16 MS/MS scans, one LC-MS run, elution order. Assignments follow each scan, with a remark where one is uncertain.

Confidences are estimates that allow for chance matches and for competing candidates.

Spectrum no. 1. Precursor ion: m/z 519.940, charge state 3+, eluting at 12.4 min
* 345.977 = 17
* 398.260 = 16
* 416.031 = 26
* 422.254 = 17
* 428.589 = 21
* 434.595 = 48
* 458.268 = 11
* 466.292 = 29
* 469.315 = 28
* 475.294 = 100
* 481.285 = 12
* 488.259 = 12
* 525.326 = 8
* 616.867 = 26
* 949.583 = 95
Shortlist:
1) SAS[+79.9663]PSVPGPTKPKPK	leaning
2) S[+79.9663]ASPSVPGPTKPKPK	doubtful
Localization is not certain.
Protein's organism: Homo sapiens
Fragment assignments (top candidate): y4 at 469.32; y7²⁺ at 398.26; y9 at 949.58; y9²⁺ at 475.29; y12²⁺ at 616.87; y9-H2O²⁺ at 466.29

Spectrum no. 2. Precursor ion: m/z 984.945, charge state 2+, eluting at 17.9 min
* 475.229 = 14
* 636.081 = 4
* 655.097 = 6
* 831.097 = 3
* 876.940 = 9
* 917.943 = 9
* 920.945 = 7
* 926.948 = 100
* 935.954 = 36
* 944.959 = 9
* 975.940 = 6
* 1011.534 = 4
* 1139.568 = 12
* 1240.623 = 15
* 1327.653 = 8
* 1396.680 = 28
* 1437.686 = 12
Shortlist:
1) RGPEVTSQGVQTSS[+79.9663]PAC[+57.0215]K	fairly confident
Bonds covered: 5 of 17
Protein's organism: Homo sapiens
Order not fixed by the main ion series: R1-V10, P15-K18
Fragment assignments: y4 at 475.23; b10 at 1011.53; b11 at 1139.57; b12 at 1240.62; b13 at 1327.65; b14-H3PO4 at 1396.68; p-H3PO4²⁺ at 935.95; p-H2O²⁺ at 975.94

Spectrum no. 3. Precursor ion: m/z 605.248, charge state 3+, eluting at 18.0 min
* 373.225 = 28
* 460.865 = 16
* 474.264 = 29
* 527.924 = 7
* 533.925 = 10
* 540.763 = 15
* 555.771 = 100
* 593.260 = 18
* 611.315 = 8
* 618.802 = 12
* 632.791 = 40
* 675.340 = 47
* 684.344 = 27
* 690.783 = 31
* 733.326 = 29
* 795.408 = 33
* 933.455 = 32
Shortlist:
1) SYIS[+79.9663]PHSS[+79.9663]PSHTPTR	tentative
2) SYIS[+79.9663]PHS[+79.9663]SPSHTPTR	doubtful
3) SYISPHS[+79.9663]S[+79.9663]PSHTPTR	doubtful
Localization is not certain.
Fragment assignments (top candidate): y3 at 373.23; y4 at 474.26; y5 at 611.32; y7 at 795.41; y13-H3PO4²⁺ at 733.33

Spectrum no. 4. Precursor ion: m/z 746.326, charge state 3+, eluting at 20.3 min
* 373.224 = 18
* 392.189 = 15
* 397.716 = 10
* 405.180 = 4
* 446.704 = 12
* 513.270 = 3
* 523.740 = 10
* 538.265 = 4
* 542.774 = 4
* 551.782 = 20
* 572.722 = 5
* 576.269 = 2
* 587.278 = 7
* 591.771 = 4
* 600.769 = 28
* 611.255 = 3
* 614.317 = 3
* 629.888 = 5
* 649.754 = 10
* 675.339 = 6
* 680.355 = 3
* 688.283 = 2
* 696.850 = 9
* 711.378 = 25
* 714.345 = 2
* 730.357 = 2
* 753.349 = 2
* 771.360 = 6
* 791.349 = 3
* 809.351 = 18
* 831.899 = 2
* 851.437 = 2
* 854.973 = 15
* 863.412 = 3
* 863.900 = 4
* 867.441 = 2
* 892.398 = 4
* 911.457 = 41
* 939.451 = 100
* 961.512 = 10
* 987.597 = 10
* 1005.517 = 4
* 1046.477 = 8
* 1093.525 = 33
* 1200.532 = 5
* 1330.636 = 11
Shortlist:
1) TEEARPSPAPGPGT[+79.9663]PTGT[+79.9663]PTR	fairly confident
Bonds covered: 6 of 20
Protein's organism: Homo sapiens
Order not fixed by the main ion series: T1-R5, P6-S7, P8-A9, P10-G11, P12-T14, P15-T16, G17-R21
Fragment assignments: y5 at 611.26; y7 at 809.35; y7²⁺ at 405.18; y10²⁺ at 572.72; y12²⁺ at 649.75; b5 at 587.28; b7 at 771.36; b9 at 939.45; b11 at 1093.53; y5-H3PO4 at 513.27; y6-H3PO4 at 614.32; y7-H3PO4 at 711.38; y7-H2O at 791.35; y8-H3PO4 at 892.40; y8-H3PO4²⁺ at 446.70; y10-H3PO4 at 1046.48; y10-H3PO4²⁺ at 523.74; y12-H3PO4 at 1200.53; y12-H3PO4²⁺ at 600.77; b7-H2O at 753.35; b11-H2O²⁺ at 538.27; b14-H3PO4 at 1330.64; b15-H3PO4²⁺ at 714.35; a9 at 911.46

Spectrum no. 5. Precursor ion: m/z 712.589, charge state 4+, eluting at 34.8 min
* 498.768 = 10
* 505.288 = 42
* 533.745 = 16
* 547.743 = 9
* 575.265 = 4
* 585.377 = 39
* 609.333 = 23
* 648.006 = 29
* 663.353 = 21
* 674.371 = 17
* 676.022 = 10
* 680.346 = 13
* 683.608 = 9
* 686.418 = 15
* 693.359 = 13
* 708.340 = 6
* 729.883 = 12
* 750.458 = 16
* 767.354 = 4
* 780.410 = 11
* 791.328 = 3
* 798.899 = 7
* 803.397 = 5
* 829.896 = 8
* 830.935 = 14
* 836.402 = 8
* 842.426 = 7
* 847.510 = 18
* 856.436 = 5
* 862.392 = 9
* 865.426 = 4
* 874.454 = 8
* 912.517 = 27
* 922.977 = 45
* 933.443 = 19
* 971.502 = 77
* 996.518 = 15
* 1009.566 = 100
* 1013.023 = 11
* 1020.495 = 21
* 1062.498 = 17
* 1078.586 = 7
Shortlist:
1) QDVVGKT[+79.9663]PPSTTVGSHS[+79.9663]PPETPVLTR	leaning
2) QDVVGKT[+79.9663]PPSTTVGS[+79.9663]HSPPETPVLTR	doubtful
Localization is not certain.
Protein's organism: Homo sapiens
Fragment assignments (top candidate): y5 at 585.38; y6 at 686.42; y8 at 912.52; y9 at 1009.57; y9²⁺ at 505.29; y19²⁺ at 1020.50; b16²⁺ at 836.40; y10-H3PO4 at 1078.59; y13-H3PO4²⁺ at 680.35; y14-H3PO4²⁺ at 729.88; y15-H3PO4²⁺ at 780.41; y16-H3PO4²⁺ at 830.94; y17-H3PO4²⁺ at 874.45; y18-H3PO4²⁺ at 922.98; y19-H3PO4²⁺ at 971.50; b6-H2O at 609.33; b7-NH3 at 791.33; p-NH3⁴⁺ at 708.34

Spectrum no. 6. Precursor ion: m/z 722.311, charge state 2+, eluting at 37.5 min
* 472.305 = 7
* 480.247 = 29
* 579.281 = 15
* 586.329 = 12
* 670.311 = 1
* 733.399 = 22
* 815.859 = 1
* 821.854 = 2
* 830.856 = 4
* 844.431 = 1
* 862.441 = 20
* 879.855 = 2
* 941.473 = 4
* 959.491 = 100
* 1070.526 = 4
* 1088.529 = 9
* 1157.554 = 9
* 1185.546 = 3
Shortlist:
1) TSS[+79.9663]EPEFNSLPR	fairly confident
2) TS[+79.9663]SEPEFNSLPR	doubtful
Localization is not certain.
Bonds covered: 5 of 11
Protein's organism: Homo sapiens
Order not fixed by the main ion series: T1-S3, N8-R12
Fragment assignments (top candidate): y5 at 586.33; y6 at 733.40; y7 at 862.44; y8 at 959.49; y8²⁺ at 480.25; y9 at 1088.53; y7-H2O at 844.43; y8-H2O at 941.47; y9-H2O at 1070.53; y10-H3PO4 at 1157.55; y10-H3PO4²⁺ at 579.28

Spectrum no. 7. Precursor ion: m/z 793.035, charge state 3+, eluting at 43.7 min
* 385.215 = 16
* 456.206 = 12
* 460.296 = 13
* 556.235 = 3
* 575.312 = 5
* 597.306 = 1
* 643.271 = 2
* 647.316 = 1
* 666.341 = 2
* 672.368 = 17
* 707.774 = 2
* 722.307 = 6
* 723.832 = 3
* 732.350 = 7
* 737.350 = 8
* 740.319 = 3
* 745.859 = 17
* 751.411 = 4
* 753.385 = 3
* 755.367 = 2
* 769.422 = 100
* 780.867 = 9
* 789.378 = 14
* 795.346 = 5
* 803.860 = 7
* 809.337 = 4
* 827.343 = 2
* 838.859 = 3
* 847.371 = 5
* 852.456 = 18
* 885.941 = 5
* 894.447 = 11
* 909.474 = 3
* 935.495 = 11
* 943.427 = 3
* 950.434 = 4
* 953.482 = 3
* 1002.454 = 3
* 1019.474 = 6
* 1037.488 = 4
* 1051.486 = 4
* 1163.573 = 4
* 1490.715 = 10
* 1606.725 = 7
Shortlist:
1) DVATSPISPTENNTT[+79.9663]PPDALTR	fairly confident
Bonds covered: 7 of 21
Protein's organism: Homo sapiens
Order not fixed by the main ion series: D1-I7, P9-N13, D18-R22
Fragment assignments: y5 at 575.31; y6 at 672.37; y7 at 769.42; y7²⁺ at 385.22; y8 at 950.43; y9 at 1051.49; y14 at 1606.73; y14²⁺ at 803.86; y15²⁺ at 847.37; y7-H2O at 751.41; y8-H3PO4 at 852.46; y14-NH3²⁺ at 795.35; y15-NH3²⁺ at 838.86; y19-H2O²⁺ at 1037.49; b5-H2O at 456.21; b7-H2O at 666.34; b8-H2O at 753.39; PTENN internal at 556.24

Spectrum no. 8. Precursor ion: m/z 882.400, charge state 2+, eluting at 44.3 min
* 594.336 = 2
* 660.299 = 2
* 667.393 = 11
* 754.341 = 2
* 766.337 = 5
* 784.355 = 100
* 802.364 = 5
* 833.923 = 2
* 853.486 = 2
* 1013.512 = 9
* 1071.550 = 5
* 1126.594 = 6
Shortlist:
1) MS[+79.9663]PNQLC[+57.0215]SVPLQPGR	fairly confident
Bonds covered: 4 of 14
Protein's organism: Homo sapiens
Order not fixed by the main ion series: M1-Q5, S8-V9, P10-R15
Fragment assignments: y6 at 667.39; y8 at 853.49; y9 at 1013.51; y10 at 1126.59

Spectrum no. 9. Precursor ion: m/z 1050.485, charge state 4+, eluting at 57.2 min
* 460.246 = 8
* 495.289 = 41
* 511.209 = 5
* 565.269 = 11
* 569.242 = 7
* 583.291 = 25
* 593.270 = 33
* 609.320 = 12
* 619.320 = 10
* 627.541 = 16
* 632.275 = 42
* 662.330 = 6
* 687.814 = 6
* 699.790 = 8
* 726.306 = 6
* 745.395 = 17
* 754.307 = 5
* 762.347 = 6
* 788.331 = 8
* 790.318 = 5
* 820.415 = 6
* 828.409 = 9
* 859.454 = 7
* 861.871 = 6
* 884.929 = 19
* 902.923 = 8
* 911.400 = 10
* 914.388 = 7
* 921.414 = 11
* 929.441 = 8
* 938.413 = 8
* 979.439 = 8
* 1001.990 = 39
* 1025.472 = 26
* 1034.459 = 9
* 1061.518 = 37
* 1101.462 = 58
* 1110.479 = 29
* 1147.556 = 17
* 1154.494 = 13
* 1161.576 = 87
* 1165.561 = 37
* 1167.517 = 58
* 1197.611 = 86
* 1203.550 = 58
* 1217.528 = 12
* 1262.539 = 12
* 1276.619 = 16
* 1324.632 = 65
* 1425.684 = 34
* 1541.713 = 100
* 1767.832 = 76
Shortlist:
1) SKS[+79.9663]PLPPEEEAKDEEEDQTLVNLDTYTSDLHFQVSK	tentative
2) S[+79.9663]KSPLPPEEEAKDEEEDQTLVNLDTYTSDLHFQVSK	doubtful
Localization is not certain.
Protein's organism: Homo sapiens
Fragment assignments (top candidate): y6 at 745.40; y10 at 1161.58; y11 at 1324.63; y12 at 1425.68; y15 at 1767.83; b5 at 593.27; b16²⁺ at 938.41; b19²⁺ at 1110.48; y13-NH3²⁺ at 762.35; b5-H3PO4 at 495.29; b11-H3PO4 at 1147.56; b19-H2O²⁺ at 1101.46; a5 at 565.27

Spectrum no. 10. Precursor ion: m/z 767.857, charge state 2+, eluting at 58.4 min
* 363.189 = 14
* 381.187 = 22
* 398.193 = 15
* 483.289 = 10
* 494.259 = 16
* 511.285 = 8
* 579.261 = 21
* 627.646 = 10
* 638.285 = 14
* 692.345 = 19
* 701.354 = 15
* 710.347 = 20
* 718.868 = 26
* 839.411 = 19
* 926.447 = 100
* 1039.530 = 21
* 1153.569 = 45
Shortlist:
1) S[+79.9663]LTNLSFLTDSEK	fairly confident
2) SLT[+79.9663]NLSFLTDSEK	doubtful
Localization is not certain.
Bonds covered: 7 of 12
Protein's organism: Homo sapiens
Order not fixed by the main ion series: S1-T3, T9-D10, S11-K13
Fragment assignments (top candidate): y3 at 363.19; y5 at 579.26; y6 at 692.35; y7 at 839.41; y8 at 926.45; y9 at 1039.53; y10 at 1153.57; b5-H3PO4 at 511.29; p-H3PO4²⁺ at 718.87

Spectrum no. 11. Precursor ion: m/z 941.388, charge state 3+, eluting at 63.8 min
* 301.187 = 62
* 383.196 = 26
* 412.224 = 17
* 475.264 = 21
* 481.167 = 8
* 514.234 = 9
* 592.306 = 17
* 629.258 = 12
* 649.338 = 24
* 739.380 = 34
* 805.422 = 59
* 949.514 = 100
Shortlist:
1) S[+79.9663]VVDMDLDDTDDGDDNAPLFYQPGK	fairly confident
Bonds covered: 5 of 24
Protein's organism: Homo sapiens
Order not fixed by the main ion series: S1-D4, M5-A17, P18-L19, Y21-Q22, P23-K25
Fragment assignments: y3 at 301.19; y5 at 592.31; y6 at 739.38; y8 at 949.51; y8²⁺ at 475.26; b4 at 481.17; y4-NH3 at 412.22; b4-H3PO4 at 383.20; b5-H3PO4 at 514.23; b6-H3PO4 at 629.26; PLFYQ internal at 649.34

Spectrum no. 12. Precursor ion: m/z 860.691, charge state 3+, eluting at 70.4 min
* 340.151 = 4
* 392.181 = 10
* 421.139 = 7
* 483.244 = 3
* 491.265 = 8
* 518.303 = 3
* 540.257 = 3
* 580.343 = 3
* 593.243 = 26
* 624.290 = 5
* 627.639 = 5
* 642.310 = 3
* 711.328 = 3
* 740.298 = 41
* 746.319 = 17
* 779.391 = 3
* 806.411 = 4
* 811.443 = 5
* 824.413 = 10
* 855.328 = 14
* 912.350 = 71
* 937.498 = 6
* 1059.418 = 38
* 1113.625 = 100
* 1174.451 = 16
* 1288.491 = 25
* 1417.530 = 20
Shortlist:
1) EEVGNIS[+79.9663]ILQENDFGDFGMDDR	confident
Bonds covered: 8 of 21
Protein's organism: Homo sapiens
Order not fixed by the main ion series: E1-I6, S7-Q10, F17-R22
Fragment assignments: y6 at 740.30; y7 at 855.33; y8 at 912.35; y9 at 1059.42; y10 at 1174.45; y11 at 1288.49; y12 at 1417.53; b6 at 642.31; b3-H2O at 340.15; b6-H2O at 624.29; b7-H3PO4 at 711.33; b8-H3PO4 at 824.41; b9-H3PO4 at 937.50

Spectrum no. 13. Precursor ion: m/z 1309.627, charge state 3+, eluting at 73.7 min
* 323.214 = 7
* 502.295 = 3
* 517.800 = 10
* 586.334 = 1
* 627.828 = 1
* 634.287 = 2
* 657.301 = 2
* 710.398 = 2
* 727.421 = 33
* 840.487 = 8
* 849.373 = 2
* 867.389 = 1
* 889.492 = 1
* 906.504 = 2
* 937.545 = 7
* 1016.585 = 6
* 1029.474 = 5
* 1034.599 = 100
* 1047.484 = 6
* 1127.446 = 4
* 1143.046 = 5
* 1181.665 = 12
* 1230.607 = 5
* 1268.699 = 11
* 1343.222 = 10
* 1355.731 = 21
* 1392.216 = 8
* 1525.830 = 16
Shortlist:
1) FTSSQTQSPT[+79.9663]PPKPPS[+79.9663]PSFELGLSSFPPLPGAAGNLK	tentative
2) FTSSQTQS[+79.9663]PTPPKPPS[+79.9663]PSFELGLSSFPPLPGAAGNLK	doubtful
3) FTSSQTQSPT[+79.9663]PPKPPSPS[+79.9663]FELGLSSFPPLPGAAGNLK	doubtful
Localization is not certain.
Fragment assignments (top candidate): y5 at 502.30; y8 at 727.42; y9 at 840.49; y10 at 937.55; y11 at 1034.60; y11²⁺ at 517.80; y12 at 1181.67; y13 at 1268.70; y14 at 1355.73; y16 at 1525.83; y24²⁺ at 1230.61; b8 at 867.39; b6-H2O at 634.29; b8-H2O at 849.37; b10-H3PO4 at 1047.48; b10-H2O at 1127.45

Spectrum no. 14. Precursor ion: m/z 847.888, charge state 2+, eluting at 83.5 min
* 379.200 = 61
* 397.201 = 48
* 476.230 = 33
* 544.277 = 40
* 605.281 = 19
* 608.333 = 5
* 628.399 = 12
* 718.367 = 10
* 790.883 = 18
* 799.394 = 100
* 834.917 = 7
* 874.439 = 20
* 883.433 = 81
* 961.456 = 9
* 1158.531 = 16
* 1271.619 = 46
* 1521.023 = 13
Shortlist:
1) T[+79.9663]PLGRIDQENNETK	tentative
Fragment assignments: b5 at 605.28; b6 at 718.37; b8 at 961.46

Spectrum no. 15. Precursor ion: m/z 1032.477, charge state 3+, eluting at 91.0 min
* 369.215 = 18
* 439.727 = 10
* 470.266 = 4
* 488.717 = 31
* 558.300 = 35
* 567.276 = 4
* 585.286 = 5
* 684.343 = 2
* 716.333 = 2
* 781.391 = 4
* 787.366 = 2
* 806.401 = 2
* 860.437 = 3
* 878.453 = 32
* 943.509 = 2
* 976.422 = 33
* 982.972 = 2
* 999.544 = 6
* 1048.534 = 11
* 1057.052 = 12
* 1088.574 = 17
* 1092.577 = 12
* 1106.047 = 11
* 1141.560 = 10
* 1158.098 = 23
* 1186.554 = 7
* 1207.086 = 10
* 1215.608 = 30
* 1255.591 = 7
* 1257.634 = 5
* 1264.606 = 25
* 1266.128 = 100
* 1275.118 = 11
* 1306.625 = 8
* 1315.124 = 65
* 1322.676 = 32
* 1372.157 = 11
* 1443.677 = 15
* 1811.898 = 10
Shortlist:
1) [+42.0106]-AAAITDMADLEELSRLS[+79.9663]PLPPGS[+79.9663]PGSAAR	leaning
2) [+42.0106]-AAAITDMADLEELS[+79.9663]RLSPLPPGS[+79.9663]PGSAAR	doubtful
Localization is not certain.
Protein's organism: Homo sapiens
Fragment assignments (top candidate): y6 at 558.30; y10 at 976.42; y10²⁺ at 488.72; y12 at 1186.55; b4 at 369.22; b5 at 470.27; b6 at 585.29; b7 at 716.33; b8 at 787.37; y8-H3PO4 at 684.34; y9-H3PO4 at 781.39; y10-H3PO4 at 878.45; y10-H3PO4²⁺ at 439.73; y12-H3PO4 at 1088.57; y13-H3PO4 at 1255.59; y20-H3PO4²⁺ at 1048.53; y21-H3PO4²⁺ at 1106.05; y22-H3PO4²⁺ at 1141.56; y23-H3PO4²⁺ at 1207.09; y24-H3PO4²⁺ at 1264.61; y25-H3PO4²⁺ at 1315.12; b6-H2O at 567.28; b15-H2O²⁺ at 806.40; b17-H3PO4 at 1811.90

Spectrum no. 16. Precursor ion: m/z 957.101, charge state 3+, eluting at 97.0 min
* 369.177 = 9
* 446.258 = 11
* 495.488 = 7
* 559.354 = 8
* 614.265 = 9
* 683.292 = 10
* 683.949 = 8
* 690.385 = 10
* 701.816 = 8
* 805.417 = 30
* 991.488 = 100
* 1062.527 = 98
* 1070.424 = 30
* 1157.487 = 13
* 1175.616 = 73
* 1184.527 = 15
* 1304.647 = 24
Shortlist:
1) S[+79.9663]LQENEEEEIGNLELAWDMLDLAK	fairly confident
Bonds covered: 8 of 23
Protein's organism: Homo sapiens
Order not fixed by the main ion series: S1-L13, D21-K24
Fragment assignments: y4 at 446.26; y5 at 559.35; y6 at 690.39; y7 at 805.42; y8 at 991.49; y9 at 1062.53; y10 at 1175.62; y11 at 1304.65; b6-H3PO4 at 683.29; b9-H3PO4 at 1070.42

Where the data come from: The sample under study is from Homo sapiens. Sample conditions: strain: P31/FUJ; material: acute myeloid leukaemia cell line cells; health: acute myeloid leukaemia; treatment: cytarabine; dose: 2 µM; time: 2 h; extract: phosphopeptide enrichment (TiO2). Protein cleavage by trypsin. Spectrometer: Q Exactive.